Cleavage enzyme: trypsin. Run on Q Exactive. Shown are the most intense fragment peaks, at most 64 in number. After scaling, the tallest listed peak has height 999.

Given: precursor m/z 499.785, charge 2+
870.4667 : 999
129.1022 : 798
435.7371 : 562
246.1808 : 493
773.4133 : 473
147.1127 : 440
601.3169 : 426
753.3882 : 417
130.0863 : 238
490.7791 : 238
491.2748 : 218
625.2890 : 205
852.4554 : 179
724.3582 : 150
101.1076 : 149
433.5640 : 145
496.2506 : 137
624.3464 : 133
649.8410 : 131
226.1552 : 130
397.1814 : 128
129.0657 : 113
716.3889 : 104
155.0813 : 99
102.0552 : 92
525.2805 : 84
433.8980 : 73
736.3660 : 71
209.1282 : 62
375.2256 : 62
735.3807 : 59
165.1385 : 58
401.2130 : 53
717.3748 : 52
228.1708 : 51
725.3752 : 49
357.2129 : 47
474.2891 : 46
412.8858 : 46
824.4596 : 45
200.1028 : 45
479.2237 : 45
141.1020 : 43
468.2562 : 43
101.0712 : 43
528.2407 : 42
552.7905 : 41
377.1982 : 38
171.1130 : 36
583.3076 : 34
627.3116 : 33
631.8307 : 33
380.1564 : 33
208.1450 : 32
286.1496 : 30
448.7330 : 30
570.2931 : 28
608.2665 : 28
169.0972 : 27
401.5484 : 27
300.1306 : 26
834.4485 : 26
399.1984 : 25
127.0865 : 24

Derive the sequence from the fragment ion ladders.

The uncharged mass of the precursor at m/z 499.785 (2+) is 997.555 Da.

y ions in order from the C-terminus, measured from water plus a proton (19.018):
y1 147.1127: +128.0949 = K
y2 246.1808: +99.0681 = V
y3 375.2256: +129.0448 = E
y4 474.2891: +99.0635 = V
y ion 716.3889: +242.0998 = a mass that would fit N + Q
y ion 773.4133: +57.0244 = G
y ion 870.4667: +97.0534 = P
Mass difference, last y ion to MH+: 128.10 = K

b series, read from the N-terminus, starting from a proton (1.007):
b2 226.1552: +225.1479 = a mass that would fit K + P
b ion 525.2805: +299.1253 = a stretch of undetermined residues
b ion 624.3464: +99.0659 = V
b ion 753.3882: +129.0418 = E
b ion 852.4554: +99.0672 = V
Step from the last b ion to MH+ less water: 128.10 = K

From these steps alone: KPG<242.0998>VEVK.

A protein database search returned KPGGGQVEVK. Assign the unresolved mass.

GGQ weighs 242.102, for the gap of 242.0998.
Whole peptide: calculated 997.556 Da, measured 997.555.

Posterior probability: 0.99
Peak assignments:
147.1127 → y1 +K
246.1808 → y2 +V
375.2256 → y3 +E
474.2891 → y4 +V
716.3889 → y7 +GGQ
773.4133 → y8 +G
870.4667 → y9 +P
435.7371 → y9²⁺
226.1552 → b2 +KP
525.2805 → b6
624.3464 → b7 +V
753.3882 → b8 +E
377.1982 → b8²⁺
852.4554 → b9 +V
129.1022 → y1-H2O
130.0863 → y1-NH3
228.1708 → y2-H2O
357.2129 → y3-H2O
208.1450 → b2-H2O
209.1282 → b2-NH3
735.3807 → b8-H2O
736.3660 → b8-NH3
834.4485 → b9-H2O
101.1076 → a1
824.4596 → a9
490.7791 → parent-H2O²⁺
491.2748 → parent-NH3²⁺
127.0865 → int(PG-CO)
155.0813 → int(PG)
300.1306 → int(GGGQ)
397.1814 → int(PGGGQ)
496.2506 → int(PGGGQV)
101.0712 → imm Q
102.0552 → imm E